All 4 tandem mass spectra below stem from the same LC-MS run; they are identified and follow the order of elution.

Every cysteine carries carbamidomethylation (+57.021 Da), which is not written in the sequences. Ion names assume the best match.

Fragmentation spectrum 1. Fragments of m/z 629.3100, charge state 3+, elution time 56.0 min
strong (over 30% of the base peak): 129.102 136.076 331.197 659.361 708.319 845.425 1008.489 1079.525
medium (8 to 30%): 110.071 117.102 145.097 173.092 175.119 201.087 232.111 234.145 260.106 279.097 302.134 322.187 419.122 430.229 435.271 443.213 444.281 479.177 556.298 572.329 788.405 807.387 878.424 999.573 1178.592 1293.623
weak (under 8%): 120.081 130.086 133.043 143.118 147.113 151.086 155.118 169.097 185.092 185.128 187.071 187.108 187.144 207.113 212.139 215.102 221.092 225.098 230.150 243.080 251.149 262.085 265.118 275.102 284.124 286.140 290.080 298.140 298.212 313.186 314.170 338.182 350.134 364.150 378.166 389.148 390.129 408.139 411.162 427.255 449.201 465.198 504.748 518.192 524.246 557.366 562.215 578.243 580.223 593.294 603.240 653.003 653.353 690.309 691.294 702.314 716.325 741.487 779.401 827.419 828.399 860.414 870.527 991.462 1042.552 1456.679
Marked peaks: y1 = 175.119; y2 = 322.187; y3 = 435.271; y4 = 572.329; y5 = 659.361; y6 = 788.405; y7 = 845.425; y8 = 1008.489; y8++ = 504.748; y9 = 1079.525; y10 = 1178.592; y11 = 1293.623; y12 = 1456.679; b2 = 230.150; b4 = 430.229; b5 = 593.294; b6 = 708.319; b7 = 807.387; b8 = 878.424; y7-H2O = 827.419; y7-NH3 = 828.399; y8-NH3 = 991.462; b2-H2O = 212.139; b6-H2O = 690.309; b6-NH3 = 691.294; b8-H2O = 860.414; int(TA-CO) = 145.097; int(TA) = 173.092; int(GE) = 187.071; int(DV-CO) = 187.108; int(AE) = 201.087; int(DV) = 215.102; int(YG) = 221.092; int(SH) = 225.098; int(HL) = 251.149; int(YD) = 279.097; int(TAE-H2O) = 284.124; int(DVA) = 286.140; int(TAE) = 302.134; int(SHL) = 338.182; int(YGE) = 350.134; int(AEY) = 364.150; int(YDV) = 378.166; int(EYD-H2O) = 390.129; int(EYD) = 408.139; int(GESH) = 411.162; int(YDVA) = 449.201; int(TAEY) = 465.198; int(AEYD) = 479.177; imm. H = 110.071; imm. F = 120.081; imm. Y = 136.076
Peptide matches:
1. KTAEYDVAYGESHLFR: 0.99
From protein: Collagen alpha-1(VI) chain (COL6A1, P12109)

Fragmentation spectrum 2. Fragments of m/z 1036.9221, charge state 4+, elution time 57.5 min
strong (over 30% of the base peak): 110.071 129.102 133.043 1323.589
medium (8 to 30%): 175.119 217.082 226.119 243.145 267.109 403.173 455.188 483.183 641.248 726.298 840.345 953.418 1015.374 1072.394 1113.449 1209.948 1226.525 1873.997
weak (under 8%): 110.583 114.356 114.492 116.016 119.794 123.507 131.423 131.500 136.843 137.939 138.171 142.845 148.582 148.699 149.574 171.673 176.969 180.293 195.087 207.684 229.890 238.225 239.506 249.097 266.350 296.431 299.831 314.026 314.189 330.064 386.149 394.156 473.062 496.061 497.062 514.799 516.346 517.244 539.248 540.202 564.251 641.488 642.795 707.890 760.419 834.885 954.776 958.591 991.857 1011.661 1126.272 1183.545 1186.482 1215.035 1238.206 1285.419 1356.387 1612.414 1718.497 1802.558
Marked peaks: y1 = 175.119; y5 = 726.298; y6 = 840.345; y7 = 953.418; y8 = 1113.449; y9 = 1226.525; y10 = 1323.589; b2 = 217.082; b4 = 483.183; b5 = 540.202; b6 = 641.248; b9 = 1015.374; b10 = 1072.394; b22++ = 1209.948; a4 = 455.188; int(CNK) = 403.173; imm. H = 110.071; imm. C(cam) = 133.043
Peptide matches:
1. SEEHGTCVDGLCVCHDGFAGDDCNKPLCLNNCYNR picked at isotope +1: 0.85
2. SEEHGTCVDGLCVCHDGFAGDDCN[+0.9840]KPLCLNNCYNR: 0.05
Deamidation and a 13C precursor both add about 1 Da.
From protein: Tenascin (TNC, P24821)

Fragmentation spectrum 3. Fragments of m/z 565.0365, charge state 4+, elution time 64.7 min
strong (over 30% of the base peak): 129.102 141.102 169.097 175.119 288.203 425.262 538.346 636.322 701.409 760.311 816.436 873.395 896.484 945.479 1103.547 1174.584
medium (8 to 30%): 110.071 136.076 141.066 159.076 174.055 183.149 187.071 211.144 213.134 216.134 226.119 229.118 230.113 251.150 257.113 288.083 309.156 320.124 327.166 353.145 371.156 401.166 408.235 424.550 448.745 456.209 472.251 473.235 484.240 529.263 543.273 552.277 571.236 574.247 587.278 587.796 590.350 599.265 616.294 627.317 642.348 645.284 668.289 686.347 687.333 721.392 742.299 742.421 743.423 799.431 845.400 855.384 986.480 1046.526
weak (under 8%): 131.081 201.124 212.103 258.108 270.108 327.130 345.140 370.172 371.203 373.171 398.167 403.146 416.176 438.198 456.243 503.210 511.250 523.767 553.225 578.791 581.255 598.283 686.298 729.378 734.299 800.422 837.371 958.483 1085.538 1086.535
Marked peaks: y1 = 175.119; y2 = 288.203; y3 = 425.262; y3++ = 213.134; y4 = 538.346; y5 = 701.409; y6 = 816.436; y7 = 945.479; y8 = 1046.526; y8++ = 523.767; y9 = 1103.547; y9++ = 552.277; y10 = 1174.584; y10++ = 587.796; y11++ = 636.322; y11+++ = 424.550; b2 = 187.071; b3 = 258.108; b4 = 345.140; b5 = 473.235; b7 = 645.284; b8 = 760.311; b9 = 873.395; b10 = 986.480; y3-NH3 = 408.235; y9-H2O = 1085.538; y9-H2O++ = 543.273; y10-H2O++ = 578.791; y11-H2O++ = 627.317; b4-H2O = 327.130; b5-NH3 = 456.209; b8-H2O = 742.299; b9-H2O = 855.384; a2 = 159.076; a3 = 230.113; a9 = 845.400; a10 = 958.483; int(PA-CO) = 141.102; int(PA) = 169.097; int(LP-CO) = 183.149; int(DL-CO) = 201.124; int(LP) = 211.144; int(SK) = 216.134; int(PAG) = 226.119; int(DL) = 229.118; int(IH) = 251.150; int(GDD) = 288.083; int(PAGT) = 327.166; int(GDDL) = 401.166; int(GTED) = 403.146; int(KGDD) = 416.176; int(PAGTED) = 571.236; imm. H = 110.071; imm. Y = 136.076; y9-H2O iso1 = 1086.535
Peptide matches:
1. ADASKGDDLLPAGTEDYIHIR: 0.99
From protein: Eukaryotic translation initiation factor 1 (EIF1, P41567)

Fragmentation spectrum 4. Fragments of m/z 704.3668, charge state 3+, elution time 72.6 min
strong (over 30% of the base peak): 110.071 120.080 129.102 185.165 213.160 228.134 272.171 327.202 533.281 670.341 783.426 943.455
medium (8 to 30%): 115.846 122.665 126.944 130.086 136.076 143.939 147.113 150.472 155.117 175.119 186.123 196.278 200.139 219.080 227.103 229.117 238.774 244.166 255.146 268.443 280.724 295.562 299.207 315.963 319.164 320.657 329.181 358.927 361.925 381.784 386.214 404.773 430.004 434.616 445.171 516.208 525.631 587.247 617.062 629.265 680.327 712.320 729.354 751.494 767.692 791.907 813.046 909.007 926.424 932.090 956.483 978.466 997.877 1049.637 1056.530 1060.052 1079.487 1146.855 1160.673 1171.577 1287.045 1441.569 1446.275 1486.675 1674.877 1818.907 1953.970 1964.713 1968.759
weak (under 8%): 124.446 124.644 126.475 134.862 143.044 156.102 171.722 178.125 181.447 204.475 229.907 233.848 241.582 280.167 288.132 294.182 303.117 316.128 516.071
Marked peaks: y1 = 175.119; y2 = 272.171; y3 = 386.214; y4 = 533.281; y5 = 670.341; y6 = 783.426; y7 = 943.455; y8 = 1056.530; y12 = 1486.675; b2 = 213.160; b3 = 327.202; y2-NH3 = 255.146; y7-NH3 = 926.424; a2 = 185.165; a3 = 299.207; int(GK) = 186.123; int(LN-CO) = 200.139; int(LN) = 228.134; imm. H = 110.071; imm. F = 120.080
Peptide matches:
1. VLNLGKDSNNLCLHFNPR: 0.99
From protein: Galectin-1 (LGALS1, P09382)

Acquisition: Sample: Homo sapiens. Sample conditions: clinical group: histologically normal; time: adult; material: rectum; extract: basic reversed-phase peptide fractionation; method: basic reversed-phase fractionation, LTQ Orbitrap Elite; fraction: 05. Peptides were fragmented with HCD.